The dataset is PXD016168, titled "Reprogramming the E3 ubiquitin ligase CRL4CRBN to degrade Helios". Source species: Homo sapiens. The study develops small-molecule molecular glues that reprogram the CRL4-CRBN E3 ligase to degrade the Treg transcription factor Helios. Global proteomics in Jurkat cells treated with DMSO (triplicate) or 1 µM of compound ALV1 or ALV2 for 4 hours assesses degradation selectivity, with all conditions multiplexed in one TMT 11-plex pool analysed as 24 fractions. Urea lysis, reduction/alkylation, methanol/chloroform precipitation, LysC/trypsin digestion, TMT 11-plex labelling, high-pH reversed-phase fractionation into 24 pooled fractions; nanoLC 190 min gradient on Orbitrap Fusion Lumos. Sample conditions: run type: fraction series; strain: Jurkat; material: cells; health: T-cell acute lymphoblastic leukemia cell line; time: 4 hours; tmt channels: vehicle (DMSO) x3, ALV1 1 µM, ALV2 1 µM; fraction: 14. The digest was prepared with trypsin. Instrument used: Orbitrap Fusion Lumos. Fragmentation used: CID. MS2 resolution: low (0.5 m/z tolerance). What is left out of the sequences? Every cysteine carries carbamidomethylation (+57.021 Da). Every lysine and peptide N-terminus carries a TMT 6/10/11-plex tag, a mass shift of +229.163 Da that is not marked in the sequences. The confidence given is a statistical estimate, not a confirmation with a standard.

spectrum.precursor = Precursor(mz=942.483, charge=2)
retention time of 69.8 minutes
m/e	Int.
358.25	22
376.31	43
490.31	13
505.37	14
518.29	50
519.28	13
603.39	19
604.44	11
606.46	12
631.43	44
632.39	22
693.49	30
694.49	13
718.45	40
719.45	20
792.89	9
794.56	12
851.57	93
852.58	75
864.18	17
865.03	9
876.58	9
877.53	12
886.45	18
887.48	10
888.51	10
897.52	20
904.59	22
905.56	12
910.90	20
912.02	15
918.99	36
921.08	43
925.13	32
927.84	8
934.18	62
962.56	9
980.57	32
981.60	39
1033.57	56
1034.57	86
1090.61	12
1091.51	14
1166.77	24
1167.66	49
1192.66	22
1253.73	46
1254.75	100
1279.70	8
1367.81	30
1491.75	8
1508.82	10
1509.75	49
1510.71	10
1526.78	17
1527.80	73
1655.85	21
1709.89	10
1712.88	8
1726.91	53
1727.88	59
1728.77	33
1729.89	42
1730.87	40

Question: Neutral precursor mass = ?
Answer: (m/z − 1.00728) × 2 = 1882.951 Da.

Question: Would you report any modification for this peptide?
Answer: No, there is none to report.

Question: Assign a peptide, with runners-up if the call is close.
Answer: QCISWEGTSTEK (99%)

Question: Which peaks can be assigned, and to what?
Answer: 358.25 b_1 | 376.31 y_1 | 490.31 a_2 | 505.37 y_2 | 518.29 b_2 | 519.28 b_2 iso1 | 603.39 a_3 | 606.46 y_3 | 631.43 b_3 | 632.39 b_3 iso1 | 693.49 y_4 | 694.49 y_4 iso1 | 718.45 b_4 | 719.45 b_4 iso1 | 794.56 y_5 | 851.57 y_6 | 876.58 a_5 | 886.45 b_5-H2O | 904.59 b_5 | 905.56 b_5 iso1 | 962.56 y_7-H2O | 980.57 y_7 | 1033.57 b_6 | 1090.61 b_7 | 1166.77 y_8 | 1253.73 y_9 | 1491.75 b_11-NH3 | 1508.82 b_11 or y_11-H2O | 1526.78 y_11

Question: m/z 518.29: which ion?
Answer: The peak at m/z 518.29 is b_2: the first 2 residues (QC), charge 1+.

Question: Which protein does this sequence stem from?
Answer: Nuclear exosome regulator NRDE2 (NRDE2, Q9H7Z3), residues 202 to 213.

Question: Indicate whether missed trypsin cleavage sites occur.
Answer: The peptide contains none.

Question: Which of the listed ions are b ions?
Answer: b1, b2, b3, b4, b5, b6 and b7.